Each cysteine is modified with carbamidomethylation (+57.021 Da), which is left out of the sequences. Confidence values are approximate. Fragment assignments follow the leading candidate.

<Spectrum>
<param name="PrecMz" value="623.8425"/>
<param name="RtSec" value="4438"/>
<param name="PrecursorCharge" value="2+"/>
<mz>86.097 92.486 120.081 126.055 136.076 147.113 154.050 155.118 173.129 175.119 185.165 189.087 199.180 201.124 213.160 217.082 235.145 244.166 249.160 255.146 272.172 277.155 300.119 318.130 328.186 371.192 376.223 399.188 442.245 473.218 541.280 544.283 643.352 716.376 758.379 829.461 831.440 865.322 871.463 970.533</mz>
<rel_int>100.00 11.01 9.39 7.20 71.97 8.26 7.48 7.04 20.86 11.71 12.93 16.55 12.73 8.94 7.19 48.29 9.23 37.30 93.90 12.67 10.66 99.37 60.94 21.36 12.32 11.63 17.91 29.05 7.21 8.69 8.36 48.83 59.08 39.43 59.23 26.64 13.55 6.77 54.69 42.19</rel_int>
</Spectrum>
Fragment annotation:
ion	m/z
immonium L/I	86.097
immonium Y	136.076
y1	175.119
internal VI-CO	185.165
internal VI	213.160
a2	249.160
y2-NH3	255.146
y2	272.172
b2	277.155
internal VID	328.186
b3	376.223
y5	544.283
y6	643.352
y7	758.379
y8	871.463
y9	970.533
Possible sequences:
1. IYVIDVGTNPR - near certain
Formula: C56H91N15O17 | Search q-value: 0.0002 | From protein: Methanethiol oxidase (SELENBP1, A0A671U4Y0) | Protein's organism: Sparus aurata

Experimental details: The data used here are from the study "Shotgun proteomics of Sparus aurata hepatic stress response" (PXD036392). Organism: Sparus aurata. enzyme=trypsin. For these measurements the instrument was Q Exactive.